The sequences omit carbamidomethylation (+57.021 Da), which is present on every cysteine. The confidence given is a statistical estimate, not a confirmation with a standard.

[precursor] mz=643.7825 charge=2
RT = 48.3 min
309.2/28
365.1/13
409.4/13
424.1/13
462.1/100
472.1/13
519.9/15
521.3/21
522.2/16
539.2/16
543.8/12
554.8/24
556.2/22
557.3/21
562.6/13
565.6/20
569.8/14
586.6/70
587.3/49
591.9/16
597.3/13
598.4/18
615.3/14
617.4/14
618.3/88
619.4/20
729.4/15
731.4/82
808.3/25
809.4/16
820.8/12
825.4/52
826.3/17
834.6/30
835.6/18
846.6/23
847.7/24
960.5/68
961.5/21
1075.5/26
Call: NPDNDIRPWC
Confidence: high, 99%
Calculated mass: 1285.5510 Da | Share of listed intensity explained: 66% | Backbone bonds with an ion: 9 of 9 | Protein match: Coagulation factor XII (F12, P00748) | Protein positions: 268-277 | Measured neutral mass: 1285.550 Da | Termini: one end was not made by the enzyme
Annotation: y3 (462.1), y4 (618.3), y5 (731.4), y9++ (586.6), y7 (960.5), b7 (825.4), b3-H2O (309.2), y8 (1075.5), b7-NH3 (808.3), b9++ (554.8), y6 (846.6), b5 (556.2), y7 13C (961.5), y4 13C (619.4), b7 13C (826.3), b7-NH3 13C (809.4), b5-NH3 (539.2), y2 (365.1), b4-NH3 (424.1)

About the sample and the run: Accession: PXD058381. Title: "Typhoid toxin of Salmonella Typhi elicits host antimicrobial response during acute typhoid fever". Sample from Homo sapiens. Conditions of this sample: material: blood plasma, immunodepleted of 14 abundant proteins. Proteolytic enzyme: trypsin. Spectra were acquired by CID fragmentation; the instrument was LTQ Orbitrap Elite. Expect fragment mass errors of up to 0.5 m/z.